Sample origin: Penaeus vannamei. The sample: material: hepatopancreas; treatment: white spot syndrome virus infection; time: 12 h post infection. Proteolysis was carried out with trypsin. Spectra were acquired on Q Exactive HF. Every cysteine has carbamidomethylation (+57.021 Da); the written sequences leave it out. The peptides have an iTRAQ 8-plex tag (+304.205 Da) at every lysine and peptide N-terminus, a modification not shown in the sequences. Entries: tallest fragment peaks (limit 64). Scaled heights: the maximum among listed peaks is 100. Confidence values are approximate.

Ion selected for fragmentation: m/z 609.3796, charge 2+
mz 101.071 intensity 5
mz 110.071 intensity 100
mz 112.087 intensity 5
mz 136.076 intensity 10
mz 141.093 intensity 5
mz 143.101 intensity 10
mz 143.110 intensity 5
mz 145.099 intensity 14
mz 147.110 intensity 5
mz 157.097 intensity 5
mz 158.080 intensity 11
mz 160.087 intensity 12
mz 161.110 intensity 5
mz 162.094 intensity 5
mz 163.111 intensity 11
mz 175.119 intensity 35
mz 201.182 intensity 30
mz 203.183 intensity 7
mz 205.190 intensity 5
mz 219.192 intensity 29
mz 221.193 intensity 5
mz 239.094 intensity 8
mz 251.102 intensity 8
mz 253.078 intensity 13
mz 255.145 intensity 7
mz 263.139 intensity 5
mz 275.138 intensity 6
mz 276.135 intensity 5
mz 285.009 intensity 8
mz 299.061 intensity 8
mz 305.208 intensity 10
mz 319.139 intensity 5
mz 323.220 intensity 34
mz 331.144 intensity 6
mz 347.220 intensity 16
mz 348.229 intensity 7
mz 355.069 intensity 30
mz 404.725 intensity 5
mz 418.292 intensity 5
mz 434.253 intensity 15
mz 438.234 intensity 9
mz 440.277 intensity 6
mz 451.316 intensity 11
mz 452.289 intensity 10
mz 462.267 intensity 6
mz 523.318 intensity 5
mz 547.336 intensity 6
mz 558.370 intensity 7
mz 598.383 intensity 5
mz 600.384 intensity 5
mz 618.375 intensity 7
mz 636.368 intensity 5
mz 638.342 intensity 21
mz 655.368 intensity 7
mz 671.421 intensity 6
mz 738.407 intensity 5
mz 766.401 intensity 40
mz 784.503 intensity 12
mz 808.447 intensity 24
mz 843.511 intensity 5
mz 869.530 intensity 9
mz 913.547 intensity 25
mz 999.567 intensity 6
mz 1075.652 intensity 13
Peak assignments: {"y1 +R": 175.119, "y5": 600.384, "y6 +A": 671.421, "y7 +L": 784.503, "b1 +E": 434.253, "b2 +L": 547.336, "b3 +A": 618.375, "immonium Q": 101.071, "immonium R-NH3": 112.087}
Candidate peptides:
1) ELALQLAR	0.90
Mods: only the fixed ones; Elemental formula: C47[13C]7H96N15[15N]O15; Share of listed intensity explained: 12%; Cleavages seen: 4 of 7; Source protein: Short-chain dehydrogenase/reductase 3 (C7M84_005174, A0A3R7P5S0); Residues: 57-64; Residues whose order the peaks leave open: L4-A7